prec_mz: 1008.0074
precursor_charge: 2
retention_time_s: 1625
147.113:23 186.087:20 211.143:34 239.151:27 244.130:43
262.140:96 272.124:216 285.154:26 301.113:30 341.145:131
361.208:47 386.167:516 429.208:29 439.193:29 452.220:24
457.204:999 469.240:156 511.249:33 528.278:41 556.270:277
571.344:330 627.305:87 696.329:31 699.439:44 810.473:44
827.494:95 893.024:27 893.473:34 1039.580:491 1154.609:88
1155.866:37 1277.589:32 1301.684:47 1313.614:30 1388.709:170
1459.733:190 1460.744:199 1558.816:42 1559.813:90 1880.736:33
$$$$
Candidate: (cam)-VDNAVASFDPDQKPIVDK
Match confidence: 0.75
Other possibilities: something else (0.25)
Neutral mass: 2014.000 Da
Annotated peaks:
y1+ 147.113
internal NA 186.087
internal PI 211.143
a2+ 244.130
y2+ 262.140
b2+ 272.124
internal NAV 285.154
internal DNA 301.113
internal PDQ 341.145
y3+ 361.208
b3+ 386.167
a4+ 429.208
b4-H2O+ 439.193
b4+ 457.204
internal PDQK 469.240
a5+ 528.278
b5+ 556.270
y5+ 571.344
b6+ 627.305
b7-H2O+ 696.329
y6+ 699.439
y7-NH3+ 810.473
y7+ 827.494
y9+ 1039.580
y10+ 1154.609
y11+ 1301.684
y12+ 1388.709
y13+ 1459.733
y13+ 13C 1460.744
y14+ 1558.816

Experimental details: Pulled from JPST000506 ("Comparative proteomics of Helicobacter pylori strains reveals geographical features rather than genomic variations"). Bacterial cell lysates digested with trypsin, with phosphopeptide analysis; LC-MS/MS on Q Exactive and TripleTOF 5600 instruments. Conditions of this sample: organism: Helicobacter pylori. The sample was digested using trypsin.